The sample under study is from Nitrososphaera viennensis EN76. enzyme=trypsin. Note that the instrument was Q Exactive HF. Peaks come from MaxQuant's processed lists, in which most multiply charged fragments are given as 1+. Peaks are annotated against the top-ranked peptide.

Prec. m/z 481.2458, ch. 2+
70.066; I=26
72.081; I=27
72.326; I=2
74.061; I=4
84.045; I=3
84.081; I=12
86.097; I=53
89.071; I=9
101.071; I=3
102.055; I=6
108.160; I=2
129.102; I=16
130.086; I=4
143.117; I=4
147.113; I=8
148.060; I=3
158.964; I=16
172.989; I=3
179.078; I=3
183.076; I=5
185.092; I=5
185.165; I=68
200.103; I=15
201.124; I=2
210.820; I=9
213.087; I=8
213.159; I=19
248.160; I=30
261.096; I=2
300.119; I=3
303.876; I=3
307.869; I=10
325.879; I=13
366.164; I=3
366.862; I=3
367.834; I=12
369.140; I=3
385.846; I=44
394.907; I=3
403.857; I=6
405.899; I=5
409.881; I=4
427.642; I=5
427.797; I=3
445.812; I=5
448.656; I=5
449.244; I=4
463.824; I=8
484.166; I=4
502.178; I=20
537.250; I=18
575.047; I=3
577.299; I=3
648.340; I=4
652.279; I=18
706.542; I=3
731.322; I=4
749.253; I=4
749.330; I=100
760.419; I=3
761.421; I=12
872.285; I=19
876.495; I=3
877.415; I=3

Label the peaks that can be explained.
147.113 is y1 +K; 248.160 is y2 +T; 537.250 is y5 +SSD; 652.279 is y6 +D; 749.330 is y7 +P; 213.159 is b2 +VI; 129.102 is y1-H2O; 130.086 is y1-NH3; 731.322 is y7-H2O; 366.164 is y7-H2O^2; 185.165 is a2; 185.092 is int PD-CO; 213.087 is int PD; 300.119 is int PDS; 502.178 is int PDSSD; 70.066 is imm. P; 72.081 is imm. V; 74.061 is imm. T; 84.081 is imm. K-NH3; 86.097 is imm. L/I

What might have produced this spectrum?
VIPDSSDTK (firm)

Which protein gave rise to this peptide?
Uncharacterized protein (NVIE_013300, A0A060HQW8), residues 74 to 82.

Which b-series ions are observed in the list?
b2.

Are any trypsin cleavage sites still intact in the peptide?
No site was missed.

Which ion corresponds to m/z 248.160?
For m/z 248.160, the assignment is y2: the last 2 residues (TK), charge 1+.